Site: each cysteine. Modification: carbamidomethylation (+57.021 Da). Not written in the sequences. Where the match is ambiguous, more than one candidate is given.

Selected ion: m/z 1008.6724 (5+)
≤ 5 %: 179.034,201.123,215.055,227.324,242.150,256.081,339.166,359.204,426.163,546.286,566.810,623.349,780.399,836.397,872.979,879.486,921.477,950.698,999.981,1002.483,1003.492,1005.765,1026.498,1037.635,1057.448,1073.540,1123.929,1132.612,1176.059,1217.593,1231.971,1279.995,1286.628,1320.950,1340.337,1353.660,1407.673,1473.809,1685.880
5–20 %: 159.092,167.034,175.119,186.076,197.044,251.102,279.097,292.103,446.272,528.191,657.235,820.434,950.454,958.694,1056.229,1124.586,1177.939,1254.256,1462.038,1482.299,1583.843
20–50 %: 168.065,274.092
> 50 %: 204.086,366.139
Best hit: LSLHRPALEDLLLGSEAN(+2075.73)LTCTLTGLR
How sure: 90%
PTMs: an N-glycan of composition HexNAc4Hex6NeuAc1 on N18
Elemental formula: C207H348N42O99S
Theoretical neutral mass: 5038.3208 Da
Explained intensity: 69%
Observed mass: 5038.326 Da
Order taken from the database: L1-S2, L3-D10, L12-E16, A17-L19, C21-L23, T24-L26
Ion assignments:
- 175.119: y1
- 446.272: y4
- 820.434: y7
- 921.477: y8
- 201.123: b2
- 1132.612: b10
- 566.810: b10++
- 623.349: b11++
- 872.979: b16++
- 168.065: ox HexNAc-2H2O
- 186.076: ox HexNAc-H2O
- 204.086: ox HexNAc
- 274.092: ox NeuAc-H2O
- 292.103: ox NeuAc
- 366.139: ox HexHexNAc
- 528.191: ox Hex2HexNAc
- 657.235: ox HexHexNAcNeuAc
- 1056.229: Y1+++
- 1123.929: Y2+++
- 1177.939: Y3+++
- 1231.971: Y4+++
- 1482.299: Y0++
- 1583.843: Y1++

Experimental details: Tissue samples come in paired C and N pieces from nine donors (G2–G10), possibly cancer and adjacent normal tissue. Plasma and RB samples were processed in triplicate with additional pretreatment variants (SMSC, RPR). Proteins were cut into peptides with trypsin. The peptide ions were fragmented by HCD.